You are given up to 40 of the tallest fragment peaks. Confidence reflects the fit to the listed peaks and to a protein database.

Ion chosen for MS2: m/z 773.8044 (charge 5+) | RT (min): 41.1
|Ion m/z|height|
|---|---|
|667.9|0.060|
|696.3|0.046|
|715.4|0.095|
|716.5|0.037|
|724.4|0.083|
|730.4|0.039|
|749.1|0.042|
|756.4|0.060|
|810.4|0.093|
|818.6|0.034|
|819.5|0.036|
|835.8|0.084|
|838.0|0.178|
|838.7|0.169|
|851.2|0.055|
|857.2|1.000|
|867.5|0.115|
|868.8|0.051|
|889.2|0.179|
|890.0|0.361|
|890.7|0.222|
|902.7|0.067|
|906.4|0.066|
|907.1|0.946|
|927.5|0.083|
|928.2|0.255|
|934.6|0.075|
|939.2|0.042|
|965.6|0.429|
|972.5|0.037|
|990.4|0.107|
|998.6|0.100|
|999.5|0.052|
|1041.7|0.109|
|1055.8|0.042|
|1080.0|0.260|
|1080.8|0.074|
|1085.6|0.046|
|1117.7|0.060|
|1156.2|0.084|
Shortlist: {"IEASDLDEVLLVGGSTRMPAVQSM(ox)IEHTLNKKPNR": "65%", "IEASDLDEVLLVGGSTRM(ox)PAVQSMIEHTLNKKPNR": "30%"}
These differ only in where the modification sits.
Taxon: Mesomycoplasma hyopneumoniae
Annotated peaks (first sequence): 749.1: y12²⁺; 990.4: y17²⁺; 1055.8: y18²⁺; 838.0: y22³⁺; 890.0: y24³⁺; 927.5: y25³⁺; 998.6: y27³⁺; 972.5: b9; 1085.6: b10

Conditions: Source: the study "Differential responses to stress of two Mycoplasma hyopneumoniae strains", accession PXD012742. The study's record names Mesomycoplasma hyopneumoniae J and Mesomycoplasma hyopneumoniae 7448. The study compares proteome responses to heat and oxidative stress between a pathogenic (7448) and a non-pathogenic (J) strain of Mycoplasma hyopneumoniae. Cultures of each strain were grown under control or stress conditions, with biological replicates each analysed twice by LC-MS/MS. Sample details: strain: 7448; treatment: control (no stress). Protease: trypsin. Run on LTQ Orbitrap Elite, fragmented with CID. Fragment m/z values are accurate only to about 0.5.